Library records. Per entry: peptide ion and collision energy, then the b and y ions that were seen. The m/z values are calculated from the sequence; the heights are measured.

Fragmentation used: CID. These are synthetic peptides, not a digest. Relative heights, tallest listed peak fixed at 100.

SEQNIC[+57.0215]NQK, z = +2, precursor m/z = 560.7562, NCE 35
217.082 6 (b2)
275.126 6 (y4++)
275.171 6 (y2)
345.140 5 (b3)
389.214 15 (y3)
452.719 30 (y7++)
459.183 9 (b4)
517.240 13 (y8++)
549.245 100 (y4)
572.267 11 (b5)
662.329 8 (y5)
732.298 6 (b6)
776.372 16 (y6)
846.341 8 (b7)
904.431 6 (y7)
974.400 4 (b8)
1033.473 1 (y8)

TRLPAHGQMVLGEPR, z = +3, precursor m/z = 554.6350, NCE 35
175.119 2 (y1)
186.124 1 (b3++)
201.111 1 (y3++)
258.156 1 (b2)
270.169 1 (b5++)
272.172 41 (y2)
286.164 1 (y5++)
335.698 1 (y6++)
338.698 7 (b6++)
367.209 7 (b7++)
371.240 2 (b3)
401.214 2 (y3)
401.218 2 (y7++)
431.238 28 (b8++)
458.236 18 (y4)
465.247 1 (y8++)
468.293 1 (b4)
496.758 23 (b9++)
539.330 9 (b5)
546.293 24 (b10++)
562.287 1 (y10++)
571.320 22 (y5)
597.806 1 (y11++)
602.835 23 (b11++)
631.345 8 (b12++)
670.388 16 (y6)
676.389 9 (b6)
695.867 100 (b13++)
702.874 3 (y13++)
733.410 3 (b7)
744.393 1 (b14++)
780.925 1 (y14++)
801.429 12 (y7)
861.469 1 (b8)
929.487 3 (y8)
986.509 7 (y9)
992.509 1 (b9)
1091.578 1 (b10)
1123.568 1 (y10)
1194.605 1 (y11)

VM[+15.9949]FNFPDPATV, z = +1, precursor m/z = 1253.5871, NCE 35
387.224 10 (y4)
394.180 1 (b3)
502.251 1 (y5)
508.222 6 (b4)
599.304 100 (y6)
655.291 54 (b5)
746.372 36 (y7)
752.344 2 (b6)
860.415 15 (y8)
867.371 40 (b7)
964.423 1 (b8)
1007.483 22 (y9)
1035.460 67 (b9)
1136.508 57 (b10)
1154.519 4 (y10)

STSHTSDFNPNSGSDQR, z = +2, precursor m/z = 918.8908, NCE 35
276.119 1 (b3)
303.178 29 (y2)
413.178 6 (b4)
418.204 2 (y3)
432.180 1 (b8++)
505.237 2 (y4)
514.226 12 (b5)
537.728 1 (b10++)
561.252 1 (y10++)
562.258 9 (y5)
601.258 4 (b6)
649.290 11 (y6)
662.282 1 (y12++)
712.805 1 (y13++)
716.285 27 (b7)
763.333 7 (y7)
781.335 21 (y14++)
824.851 19 (y15++)
831.835 1 (b16++)
860.386 100 (y8)
863.353 20 (b8)
875.375 2 (y16++)
974.429 34 (y9)
977.396 58 (b9)
1074.449 3 (b10)
1121.497 43 (y10)
1188.492 6 (b11)
1236.524 15 (y11)
1275.524 4 (b12)
1323.556 32 (y12)
1332.545 2 (b13)
1419.577 2 (b14)
1424.604 24 (y13)
1534.604 33 (b15)
1561.663 1 (y14)
1648.695 1 (y15)
1662.663 3 (b16)

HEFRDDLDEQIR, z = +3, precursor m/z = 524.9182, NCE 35
175.119 10 (y1)
207.592 1 (b3++)
208.634 1 (y3++)
267.109 12 (b2)
273.156 1 (y4++)
285.643 2 (b4++)
288.203 2 (y2)
330.669 1 (y5++)
343.156 9 (b5++)
387.211 2 (y6++)
400.670 56 (b6++)
414.177 2 (b3)
416.262 9 (y3)
457.212 7 (b7++)
502.238 6 (y8++)
514.725 51 (b8++)
545.304 30 (y4)
570.278 2 (b4)
579.247 9 (b9++)
580.289 5 (y9++)
643.276 20 (b10++)
653.823 52 (y10++)
660.331 15 (y5)
685.305 2 (b5)
699.818 6 (b11++)
718.344 100 (y11++)
773.415 25 (y6)
800.332 1 (b6)
888.442 4 (y7)
913.416 1 (b7)
1003.469 2 (y8)
1028.443 1 (b8)
1157.486 1 (b9)
1285.544 1 (b10)

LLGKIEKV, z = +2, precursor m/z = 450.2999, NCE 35
227.175 22 (b2)
246.181 10 (y2)
263.192 4 (b5++)
284.197 10 (b3)
337.216 18 (y6++)
375.224 14 (y3)
391.760 97 (b7++)
393.758 25 (y7++)
412.292 12 (b4)
488.308 8 (y4)
525.376 4 (b5)
616.403 36 (y5)
654.419 13 (b6)
673.424 100 (y6)
782.513 27 (b7)
786.508 10 (y7)

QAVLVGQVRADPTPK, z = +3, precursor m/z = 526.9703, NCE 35
147.113 1 (y1)
173.110 1 (y3++)
200.103 2 (b2)
221.637 1 (y4++)
244.166 6 (y2)
279.150 1 (y5++)
299.171 4 (b3)
314.669 1 (y6++)
345.213 1 (y3)
392.719 1 (y7++)
412.255 2 (b4)
442.253 100 (y8++)
442.266 100 (y4)
476.290 1 (b9++)
506.283 9 (y9++)
511.324 5 (b5)
534.793 93 (y10++)
557.293 1 (y5)
568.345 1 (b6)
569.322 36 (b11++)
584.328 35 (y11++)
628.330 9 (y6)
640.870 35 (y12++)
668.373 2 (b13++)
696.404 1 (b7)
716.899 2 (b14++)
784.431 1 (y7)
795.472 1 (b8)
883.500 1 (y8)
951.573 1 (b9)
1011.558 1 (y9)
1137.637 1 (b11)
1167.648 1 (y11)

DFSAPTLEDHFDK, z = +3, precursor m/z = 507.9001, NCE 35
147.113 1 (y1)
205.108 1 (y3++)
262.140 1 (y2)
263.103 10 (b2)
273.637 1 (y4++)
331.151 1 (y5++)
350.135 1 (b3)
409.208 1 (y3)
421.172 1 (b4)
452.214 1 (y7++)
502.738 1 (y8++)
518.225 1 (b5)
546.267 1 (y4)
551.264 20 (y9++)
557.246 1 (b10++)
586.783 8 (y10++)
619.272 1 (b6)
630.299 100 (y11++)
630.780 100 (b11++)
661.294 1 (y5)
688.294 1 (b12++)
703.833 1 (y12++)
732.356 1 (b7)
790.337 1 (y6)
861.399 1 (b8)
903.421 1 (y7)
976.426 1 (b9)
1004.468 1 (y8)
1101.521 1 (y9)
1113.485 1 (b10)

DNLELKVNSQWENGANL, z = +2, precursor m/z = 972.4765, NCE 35
317.182 1 (y3)
343.161 4 (b3)
374.203 3 (y4)
472.204 10 (b4)
488.246 11 (y5)
507.267 1 (b9++)
571.296 2 (b10++)
585.288 23 (b5)
617.289 18 (y6)
664.336 2 (b11++)
680.336 1 (y12++)
713.383 15 (b6)
736.878 1 (y13++)
785.878 15 (b13++)
801.400 8 (y14++)
803.368 61 (y7)
812.451 47 (b7)
814.389 14 (b14++)
849.908 36 (b15++)
906.929 46 (b16++)
914.963 100 (y16++)
926.494 50 (b8)
931.427 19 (y8)
1013.526 17 (b9)
1018.459 28 (y9)
1132.502 24 (y10)
1141.585 68 (b10)
1231.570 18 (y11)
1327.664 37 (b11)
1359.665 19 (y12)
1456.707 36 (b12)
1472.749 9 (y13)
1570.750 15 (b13)
1601.792 5 (y14)
1627.771 3 (b14)
1698.808 14 (b15)
1714.876 1 (y15)

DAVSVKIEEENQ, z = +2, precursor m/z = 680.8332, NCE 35
187.071 1 (b2)
261.119 17 (y2)
286.140 17 (b3)
357.213 1 (b7++)
373.172 16 (b4)
390.162 10 (y3)
445.217 1 (y7++)
472.240 18 (b5)
486.256 1 (b9++)
494.751 1 (y8++)
519.205 40 (y4)
538.267 2 (y9++)
550.777 6 (b10++)
587.801 19 (y10++)
600.335 9 (b6)
607.799 18 (b11++)
623.320 9 (y11++)
648.247 19 (y5)
713.419 27 (b7)
761.331 21 (y6)
842.462 100 (b8)
889.426 41 (y7)
971.504 47 (b9)
988.495 10 (y8)
1075.527 38 (y9)
1100.547 50 (b10)
1174.595 1 (y10)
1214.590 37 (b11)
1245.632 1 (y11)

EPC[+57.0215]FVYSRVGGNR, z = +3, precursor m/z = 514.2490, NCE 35
175.119 1 (y1)
202.106 1 (y4++)
227.103 1 (b2)
251.640 2 (y5++)
289.162 1 (y2)
329.691 5 (y6++)
346.183 8 (y3)
373.207 26 (y7++)
387.133 1 (b3)
403.205 30 (y4)
454.738 100 (y8++)
502.273 39 (y5)
504.273 69 (y9++)
520.237 1 (b8++)
534.202 1 (b4)
577.807 36 (y10++)
598.282 1 (b10++)
626.793 1 (b11++)
633.270 1 (b5)
657.822 14 (y11++)
658.374 14 (y6)
683.814 1 (b12++)
706.349 3 (y12++)
745.406 1 (y7)
796.333 1 (b6)
883.365 1 (b7)
908.470 1 (y8)
1138.535 1 (b9)

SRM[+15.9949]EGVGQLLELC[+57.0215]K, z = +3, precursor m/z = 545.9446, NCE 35
196.092 1 (b3++)
210.617 1 (y3++)
244.140 3 (b2)
275.139 1 (y4++)
289.124 3 (b5++)
307.143 15 (y2)
331.681 9 (y5++)
338.658 8 (b6++)
367.169 6 (b7++)
388.223 13 (y6++)
391.176 2 (b3)
420.228 24 (y3)
431.198 37 (b8++)
452.252 12 (y7++)
480.763 19 (y8++)
487.740 91 (b9++)
520.218 5 (b4)
530.297 22 (y9++)
549.270 3 (y4)
558.808 1 (y10++)
577.240 4 (b5)
608.803 33 (b11++)
623.329 1 (y11++)
662.354 100 (y5)
665.345 20 (b12++)
676.308 36 (b6)
696.847 3 (y12++)
733.330 13 (b7)
745.361 55 (b13++)
775.438 34 (y6)
861.388 13 (b8)
903.497 3 (y7)
960.518 7 (y8)
974.472 6 (b9)
1087.556 1 (b10)
1116.608 1 (y10)
1216.599 1 (b11)
1329.683 1 (b12)

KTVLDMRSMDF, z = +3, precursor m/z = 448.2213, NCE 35
165.113 1 (b3++)
166.086 15 (y1)
221.655 1 (b4++)
230.150 1 (b2)
279.168 1 (b5++)
281.113 10 (y2)
328.147 1 (y5++)
329.218 1 (b3)
344.689 1 (b6++)
393.667 6 (y6++)
412.154 1 (y3)
422.739 10 (b7++)
442.302 1 (b4)
466.255 2 (b8++)
499.186 3 (y4)
507.723 1 (y8++)
531.775 29 (b9++)
557.257 4 (y9++)
557.329 4 (b5)
589.289 100 (b10++)
655.287 1 (y5)
688.370 1 (b6)
786.327 1 (y6)
844.471 1 (b7)
901.354 1 (y7)
931.503 1 (b8)
1014.438 1 (y8)

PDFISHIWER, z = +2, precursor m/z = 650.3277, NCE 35
213.087 11 (b2)
304.162 10 (y2)
349.169 1 (b6++)
360.155 30 (b3)
370.696 5 (y5++)
414.212 8 (y6++)
470.754 7 (y7++)
473.239 10 (b4)
490.241 31 (y3)
544.288 68 (y8++)
560.271 14 (b5)
563.272 7 (b9++)
601.801 36 (y9++)
603.325 31 (y4)
697.330 13 (b6)
740.384 35 (y5)
810.414 20 (b7)
827.416 100 (y6)
940.500 24 (y7)
996.494 11 (b8)
1087.568 14 (y8)
1125.536 23 (b9)
1202.595 4 (y9)